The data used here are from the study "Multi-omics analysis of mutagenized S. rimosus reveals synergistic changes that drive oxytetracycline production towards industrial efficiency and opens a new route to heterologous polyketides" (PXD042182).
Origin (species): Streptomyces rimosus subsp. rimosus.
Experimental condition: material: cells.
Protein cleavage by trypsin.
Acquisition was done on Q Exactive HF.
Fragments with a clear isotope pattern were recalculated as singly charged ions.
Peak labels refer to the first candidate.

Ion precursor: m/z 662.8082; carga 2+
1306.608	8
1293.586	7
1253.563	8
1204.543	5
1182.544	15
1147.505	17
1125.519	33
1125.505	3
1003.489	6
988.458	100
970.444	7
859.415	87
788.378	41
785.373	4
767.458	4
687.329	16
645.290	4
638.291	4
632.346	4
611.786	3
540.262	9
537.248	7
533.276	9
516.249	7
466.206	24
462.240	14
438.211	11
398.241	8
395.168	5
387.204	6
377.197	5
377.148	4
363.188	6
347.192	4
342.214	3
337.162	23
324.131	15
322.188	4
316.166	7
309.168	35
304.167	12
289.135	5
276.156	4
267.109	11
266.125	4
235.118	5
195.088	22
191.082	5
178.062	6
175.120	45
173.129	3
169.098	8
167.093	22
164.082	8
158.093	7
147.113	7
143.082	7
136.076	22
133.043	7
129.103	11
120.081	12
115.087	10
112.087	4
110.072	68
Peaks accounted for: {"110.072": "imm(H)", "112.087": "imm(R-17)", "115.087": "a2", "120.081": "imm(F)", "136.076": "imm(Y)", "143.082": "b2", "158.093": "y1-17", "167.093": "internal-GH-28", "175.120": "y1", "195.088": "internal-GH", "266.125": "internal-AGH", "267.109": "internal-HE", "289.135": "y2-17", "309.168": "a4", "324.131": "internal-GHE", "337.162": "b4", "377.197": "y3", "395.168": "internal-AGHE", "438.211": "a5", "466.206": "b5", "537.248": "b6", "540.262": "y4", "638.291": "b7", "687.329": "y5", "788.378": "y6", "859.415": "y7", "970.444": "y8-18", "988.458": "y8", "1125.519": "y9", "1182.544": "y10"}
Possible peptides: {"AAGHEATFYAMR": "99%"}
Monoisotopic mass: 1323.6030 Da
Matched intensity: 75%
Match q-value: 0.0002
Protein: NH(3)-dependent NAD(+) synthetase (nadE1, A0ABY3YY40)
Stretches of unproven order: A10-M11